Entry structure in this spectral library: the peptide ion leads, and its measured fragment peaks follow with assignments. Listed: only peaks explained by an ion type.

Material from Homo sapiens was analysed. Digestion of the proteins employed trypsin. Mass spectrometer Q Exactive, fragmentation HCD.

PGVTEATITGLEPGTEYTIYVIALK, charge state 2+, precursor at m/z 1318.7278
254.155(19.2) <b3>,
260.199(12.6) <y2>,
331.238(23.0) <y3>,
337.193(22.4) <b4-H2O>,
355.201(25.5) <b4>,
385.174(19.7) <internal-EPGT>,
444.325(24.4) <y4>,
466.234(17.5) <b5-H2O>,
484.246(40.9) <b5>,
527.291(12.3) <a6>,
537.272(18.4) <b6-H2O>,
555.285(53.6) <b6>,
638.321(90.7) <b7-H2O>,
649.286(12.5) <internal-PGTEYT>,
656.333(57.8) <b7>,
741.421(13.7) <a8>,
751.407(75.4) <b8-H2O>,
769.417(46.4) <b8>,
852.458(28.3) <b9-H2O>,
870.467(33.9) <b9>,
909.483(27.4) <b10-H2O>,
927.481(24.2) <b10>,
1012.576(15.6) <a11>,
1022.567(17.3) <b11-H2O>,
1040.572(41.9) <b11>,
1151.615(28.3) <b12-H2O>,
1169.624(100.0) <b12>,
1424.749(13.8) <b15>
Confidence in the match: 99%